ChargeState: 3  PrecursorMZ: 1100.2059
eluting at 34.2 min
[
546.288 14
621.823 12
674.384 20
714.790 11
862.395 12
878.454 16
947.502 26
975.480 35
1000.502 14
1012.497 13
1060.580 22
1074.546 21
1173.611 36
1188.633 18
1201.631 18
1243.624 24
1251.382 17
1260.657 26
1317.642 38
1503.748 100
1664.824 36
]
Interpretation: LGFDEGKDIVVSVMSSMGEEQICAVKEVGGGK (90%)
Formula: C140H232N36O49S3
Monoisotopic mass: 3297.5931 Da
Error: +0.8 ppm
Share of listed intensity explained: 76%
Bonds covered: 12 of 31
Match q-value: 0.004
Neutral mass: 3297.596 Da
Residues the ladder does not order: L1-D8, V13-S16, G18-E20, C23-V25, E27-K32
Peak assignments: 546.288 [y6], 621.823 [b12-H2O++], 674.384 [y7], 862.395 [b8], 947.502 [y10], 975.480 [b9], 1060.580 [y11], 1074.546 [b10], 1173.611 [b11], 1188.633 [y12], 1243.624 [b12-NH3], 1260.657 [b12], 1503.748 [y15], 1664.824 [b16]

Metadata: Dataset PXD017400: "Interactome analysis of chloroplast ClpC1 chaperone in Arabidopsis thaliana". The sample derives from Arabidopsis thaliana. Sample conditions: material: rosette leaf, StrepTactin affinity eluate. Proteolysis: trypsin. Which instrument? Q Exactive.